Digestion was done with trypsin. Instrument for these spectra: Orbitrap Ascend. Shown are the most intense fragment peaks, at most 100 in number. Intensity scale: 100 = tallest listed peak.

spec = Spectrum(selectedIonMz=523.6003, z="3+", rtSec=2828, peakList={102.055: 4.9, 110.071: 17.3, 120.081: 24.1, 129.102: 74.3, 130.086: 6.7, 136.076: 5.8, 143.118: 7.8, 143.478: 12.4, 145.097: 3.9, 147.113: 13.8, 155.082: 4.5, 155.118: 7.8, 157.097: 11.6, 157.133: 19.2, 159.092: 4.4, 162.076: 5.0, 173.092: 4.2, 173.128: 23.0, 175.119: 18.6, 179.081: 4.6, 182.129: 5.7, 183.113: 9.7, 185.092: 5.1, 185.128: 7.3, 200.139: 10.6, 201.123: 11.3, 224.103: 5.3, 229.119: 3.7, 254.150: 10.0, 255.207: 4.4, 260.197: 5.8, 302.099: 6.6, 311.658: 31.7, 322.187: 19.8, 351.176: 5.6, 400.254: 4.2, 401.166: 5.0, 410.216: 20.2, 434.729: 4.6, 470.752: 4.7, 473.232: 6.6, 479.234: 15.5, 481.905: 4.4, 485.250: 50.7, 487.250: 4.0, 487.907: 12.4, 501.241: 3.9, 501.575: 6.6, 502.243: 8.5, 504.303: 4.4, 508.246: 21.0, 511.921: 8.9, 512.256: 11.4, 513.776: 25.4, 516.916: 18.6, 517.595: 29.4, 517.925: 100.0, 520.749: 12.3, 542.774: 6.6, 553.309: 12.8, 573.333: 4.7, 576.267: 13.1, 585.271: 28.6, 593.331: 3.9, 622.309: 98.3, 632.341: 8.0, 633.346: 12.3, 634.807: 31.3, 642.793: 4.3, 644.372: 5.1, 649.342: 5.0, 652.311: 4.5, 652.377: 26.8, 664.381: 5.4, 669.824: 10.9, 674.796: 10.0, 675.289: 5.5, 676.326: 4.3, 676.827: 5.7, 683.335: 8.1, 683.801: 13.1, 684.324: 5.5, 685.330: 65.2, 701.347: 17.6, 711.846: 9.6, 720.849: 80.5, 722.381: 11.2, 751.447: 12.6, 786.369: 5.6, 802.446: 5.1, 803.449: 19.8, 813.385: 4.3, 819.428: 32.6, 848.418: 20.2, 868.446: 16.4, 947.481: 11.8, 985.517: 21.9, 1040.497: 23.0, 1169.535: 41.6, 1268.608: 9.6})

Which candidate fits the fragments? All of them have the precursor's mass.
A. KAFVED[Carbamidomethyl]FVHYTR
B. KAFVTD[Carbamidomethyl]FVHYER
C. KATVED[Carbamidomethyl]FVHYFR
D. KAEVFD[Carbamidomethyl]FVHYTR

Answer: C, KATVED[Carbamidomethyl]FVHYFR.

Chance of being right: 0.90
Fragment ions: 175.12 = y1 | 322.19 = y2 | 485.25 = y3 | 622.31 = y4 | 311.66 = y4++ | 868.45 = y6 | 434.73 = y6++ | 1040.50 = y7 | 520.75 = y7++ | 1169.54 = y8 | 585.27 = y8++ | 1268.61 = y9 | 634.81 = y9++ | 685.33 = y10++ | 720.85 = y11++ | 200.14 = b2 | 400.25 = b4 | 701.35 = b6 | 351.18 = b6++ | 848.42 = b7 | 947.48 = b8 | 542.77 = b9++ | 576.27 = y8-H2O++ | 676.33 = y10-H2O++ | 711.85 = y11-H2O++ | 182.13 = b2-H2O | 183.11 = b2-NH3 | 683.34 = b6-H2O | 684.32 = b6-NH3 | 517.60 = prec-H2O+++ | 517.93 = prec-NH3+++ | 145.10 = AT-CO internal | 155.08 = AT-H2O internal | 173.09 = AT internal | 173.13 = TV-CO internal | 201.12 = TV internal | 229.12 = VE internal | 302.10 = ED[Carbamidomethyl] internal | 401.17 = VED[Carbamidomethyl] internal | 102.06 = imm E | 110.07 = imm H | 120.08 = imm F | 136.08 = imm Y | 676.83 = y10-H2O++ iso1